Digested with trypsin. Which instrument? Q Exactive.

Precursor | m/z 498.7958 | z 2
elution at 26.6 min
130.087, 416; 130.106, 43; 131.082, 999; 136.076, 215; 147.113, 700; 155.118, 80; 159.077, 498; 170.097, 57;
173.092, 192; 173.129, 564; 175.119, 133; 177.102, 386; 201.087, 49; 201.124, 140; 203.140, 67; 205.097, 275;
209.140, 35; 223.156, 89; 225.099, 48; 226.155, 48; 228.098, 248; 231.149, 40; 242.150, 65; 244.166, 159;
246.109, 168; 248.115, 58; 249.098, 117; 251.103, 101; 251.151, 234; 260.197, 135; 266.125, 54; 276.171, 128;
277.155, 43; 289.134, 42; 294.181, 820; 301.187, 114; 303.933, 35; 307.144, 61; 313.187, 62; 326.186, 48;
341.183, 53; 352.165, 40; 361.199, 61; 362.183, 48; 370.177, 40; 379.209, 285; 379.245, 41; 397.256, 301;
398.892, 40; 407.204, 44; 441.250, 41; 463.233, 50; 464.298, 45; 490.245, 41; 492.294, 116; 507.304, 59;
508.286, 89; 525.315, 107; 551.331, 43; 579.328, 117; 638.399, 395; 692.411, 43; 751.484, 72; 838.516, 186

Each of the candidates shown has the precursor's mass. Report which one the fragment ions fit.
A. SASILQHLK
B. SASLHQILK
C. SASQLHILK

(A)
Ion types: b and y; matched: 9 for A, 7 for B and 6 for C.

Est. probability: 0.99
Ion assignments: 130.087 y(1)-NH3+; 131.082 a(2)+; 147.113 y(1)+; 159.077 b(2)+; 173.129 internal SI-CO; 201.124 internal SI; 223.156 internal HL-CO; 228.098 b(3)-H2O+; 242.150 internal LQ; 246.109 b(3)+; 251.151 internal HL; 260.197 y(2)+; 266.125 internal QH; 341.183 b(4)-H2O+; 379.209 internal LQH; 379.245 y(3)-H2O+; 397.256 y(3)+; 492.294 internal ILQH; 507.304 y(4)-H2O+; 508.286 y(4)-NH3+; 525.315 y(4)+; 638.399 y(5)+; 751.484 y(6)+; 838.516 y(7)+